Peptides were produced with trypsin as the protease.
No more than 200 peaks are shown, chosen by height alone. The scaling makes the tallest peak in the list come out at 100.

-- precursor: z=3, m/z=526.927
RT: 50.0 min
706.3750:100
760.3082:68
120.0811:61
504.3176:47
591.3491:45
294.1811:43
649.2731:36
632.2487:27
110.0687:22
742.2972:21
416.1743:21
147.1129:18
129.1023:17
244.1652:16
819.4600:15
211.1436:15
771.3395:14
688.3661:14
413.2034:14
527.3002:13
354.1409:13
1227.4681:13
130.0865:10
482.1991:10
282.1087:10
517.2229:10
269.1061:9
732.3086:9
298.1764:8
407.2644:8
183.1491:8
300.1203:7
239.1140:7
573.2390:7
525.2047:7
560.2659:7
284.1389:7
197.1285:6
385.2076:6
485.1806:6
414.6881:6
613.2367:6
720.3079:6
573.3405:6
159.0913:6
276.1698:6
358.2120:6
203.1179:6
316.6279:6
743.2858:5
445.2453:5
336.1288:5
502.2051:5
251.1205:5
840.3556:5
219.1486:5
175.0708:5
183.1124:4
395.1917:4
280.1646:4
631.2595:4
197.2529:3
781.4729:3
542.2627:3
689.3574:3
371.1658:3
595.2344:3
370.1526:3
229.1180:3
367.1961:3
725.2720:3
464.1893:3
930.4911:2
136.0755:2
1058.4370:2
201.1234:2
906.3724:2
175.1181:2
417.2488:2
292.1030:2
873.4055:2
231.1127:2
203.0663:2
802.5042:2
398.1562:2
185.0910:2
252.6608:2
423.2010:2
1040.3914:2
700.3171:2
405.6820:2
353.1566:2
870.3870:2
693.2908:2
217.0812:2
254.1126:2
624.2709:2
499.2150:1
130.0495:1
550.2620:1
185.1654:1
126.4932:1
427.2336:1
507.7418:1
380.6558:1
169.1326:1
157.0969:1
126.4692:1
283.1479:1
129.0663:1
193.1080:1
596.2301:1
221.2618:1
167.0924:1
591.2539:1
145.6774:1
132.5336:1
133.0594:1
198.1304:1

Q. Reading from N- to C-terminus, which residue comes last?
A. That is lysine (K).

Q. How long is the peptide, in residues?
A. A total of 13 residues.

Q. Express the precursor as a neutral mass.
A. 1577.759 Da, the result of (m/z minus 1.00728) times 3.

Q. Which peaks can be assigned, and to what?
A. 147.1129 [y1 +K]; 294.1811 [y2 +F]; 407.2644 [y3 +L]; 504.3176 [y4 +P]; 252.6608 [y4(2+)]; 591.3491 [y5 +S]; 706.3750 [y6 +D]; 819.4600 [y7 +I]; 416.1743 [b3 +FMH]; 517.2229 [b4 +T]; 632.2487 [b5 +D]; 316.6279 [b5(2+)]; 760.3082 [b6 +Q]; 380.6558 [b6(2+)]; 129.1023 [y1-H2O]; 130.0865 [y1-NH3]; 276.1698 [y2-H2O]; 573.3405 [y5-H2O]; 688.3661 [y6-H2O]; 930.4911 [y8-NH3]; 499.2150 [b4-H2O]; 742.2972 [b6-H2O]; 743.2858 [b6-NH3]; 251.1205 [a2]; 732.3086 [a6]; 157.0969 [int(SP-CO)]; 175.0708 [int(DS-CO)]; 183.1491 [int(PL-CO)]; 185.0910 [int(SP)]; 201.1234 [int(ID-CO)]; 203.0663 [int(DS)]; 211.1436 [int(PL)]; 217.0812 [int(TD)]; 229.1180 [int(ID)]; 239.1140 [int(HT)]; 269.1061 [int(MH)]; 280.1646 [int(SPL-H2O)]; 282.1087 [int(DSP-H2O)]; 298.1764 [int(SPL)]; 300.1203 [int(DSP)]; 336.1288 [int(HTD-H2O)]; 354.1409 [int(HTD)]; 358.2120 [int(PLF)]; 370.1526 [int(MHT)]; 413.2034 [int(IDSP)]; 445.2453 [int(SPLF)]; 482.1991 [int(HTDQ)]; 485.1806 [int(MHTD)]; 120.0811 [imm F]

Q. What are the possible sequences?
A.
1) FMHTDQIDSPLFK (0.99)

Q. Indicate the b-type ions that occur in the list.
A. b3, b4, b5 and b6.